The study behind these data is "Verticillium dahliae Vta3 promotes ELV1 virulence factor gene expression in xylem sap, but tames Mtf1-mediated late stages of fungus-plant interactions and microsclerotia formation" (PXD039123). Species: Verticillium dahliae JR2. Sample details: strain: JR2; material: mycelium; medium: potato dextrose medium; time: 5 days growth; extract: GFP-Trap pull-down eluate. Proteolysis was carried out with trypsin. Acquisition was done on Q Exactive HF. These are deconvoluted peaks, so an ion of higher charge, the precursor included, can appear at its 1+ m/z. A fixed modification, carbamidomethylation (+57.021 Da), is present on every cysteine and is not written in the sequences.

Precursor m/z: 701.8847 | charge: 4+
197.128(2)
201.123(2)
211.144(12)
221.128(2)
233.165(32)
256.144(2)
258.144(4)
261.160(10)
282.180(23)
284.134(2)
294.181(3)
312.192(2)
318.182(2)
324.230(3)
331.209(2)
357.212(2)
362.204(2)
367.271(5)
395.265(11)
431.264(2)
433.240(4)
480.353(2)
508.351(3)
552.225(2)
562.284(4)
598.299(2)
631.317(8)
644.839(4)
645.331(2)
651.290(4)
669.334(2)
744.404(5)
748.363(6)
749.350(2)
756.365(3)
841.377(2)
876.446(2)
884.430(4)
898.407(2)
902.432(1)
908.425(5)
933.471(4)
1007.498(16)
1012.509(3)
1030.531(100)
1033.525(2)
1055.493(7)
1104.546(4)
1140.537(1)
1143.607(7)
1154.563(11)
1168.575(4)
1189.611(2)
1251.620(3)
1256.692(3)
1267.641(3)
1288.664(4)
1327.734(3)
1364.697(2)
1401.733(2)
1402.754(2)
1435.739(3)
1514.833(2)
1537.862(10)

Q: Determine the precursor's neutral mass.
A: Neutral mass: 2803.510 Da; formula: (m/z − 1.00728) × 4.

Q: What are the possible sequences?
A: IFGPEMHVSGIVPLALIPGKWEASGAK (confidence 0.99)

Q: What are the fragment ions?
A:
197.128 → int. VP
201.123 → y2-NH3
211.144 → int. PL
233.165 → a2
258.144 → y3-NH3
261.160 → b2
282.180 → int. PLA
318.182 → b3
324.230 → int. LIP
357.212 → int. VSGI
362.204 → y4
395.265 → int. PLAL
433.240 → y5
562.284 → y6
598.299 → int. PGKWE
669.334 → int. PGKWEA
748.363 → y7
876.446 → y8
933.471 → y9
1012.509 → y10-H2O
1030.531 → y10
1055.493 → b10
1143.607 → y11
1168.575 → b11
1256.692 → y12
1267.641 → b12
1327.734 → y13
1364.697 → b13
1402.754 → p 2+
1537.862 → y15

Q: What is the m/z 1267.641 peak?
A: That peak, m/z 1267.641, is b12: the first 12 residues (IFGPEMHVSGIV), charge 1+.

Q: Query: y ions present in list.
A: y4, y5, y6, y7, y8, y9, y10, y11, y12, y13 and y15.